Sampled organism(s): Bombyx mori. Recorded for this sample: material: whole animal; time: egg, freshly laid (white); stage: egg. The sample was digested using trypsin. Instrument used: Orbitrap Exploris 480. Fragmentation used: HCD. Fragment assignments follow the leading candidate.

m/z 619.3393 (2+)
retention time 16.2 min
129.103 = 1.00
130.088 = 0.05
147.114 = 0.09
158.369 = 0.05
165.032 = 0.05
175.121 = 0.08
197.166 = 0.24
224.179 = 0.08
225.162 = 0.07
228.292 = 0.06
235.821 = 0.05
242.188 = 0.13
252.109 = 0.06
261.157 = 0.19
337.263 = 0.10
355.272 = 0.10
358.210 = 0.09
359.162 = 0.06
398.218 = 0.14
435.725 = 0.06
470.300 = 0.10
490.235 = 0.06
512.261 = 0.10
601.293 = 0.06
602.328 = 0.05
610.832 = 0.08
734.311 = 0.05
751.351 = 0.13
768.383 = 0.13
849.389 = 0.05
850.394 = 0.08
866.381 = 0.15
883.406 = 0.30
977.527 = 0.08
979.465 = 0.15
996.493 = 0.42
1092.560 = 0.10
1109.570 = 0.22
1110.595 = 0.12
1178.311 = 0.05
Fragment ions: 129.103 y1-H2O, 130.088 y1-NH3, 147.114 y1, 224.179 b2-H2O, 225.162 b2-NH3, 242.188 b2, 252.109 NH internal, 261.157 y2, 337.263 b3-H2O, 355.272 b3, 398.218 y3, 470.300 b4, 490.235 y8-NH3^2, 512.261 y4, 610.832 prec-NH3^2, 751.351 y6-NH3, 768.383 y6, 866.381 y7-NH3, 883.406 y7, 977.527 b8, 979.465 y8-NH3, 996.493 y8, 1092.560 y9-NH3, 1109.570 y9
Match: KLIDQQNHNK, 99%
Formula: C52H88N18O17 | Monoisotopic mass: 1236.6575 Da | Share of listed intensity explained: 77% | Bond coverage: 8 of 9 | Cleavage: one end was not made by the enzyme | Order taken from the database: none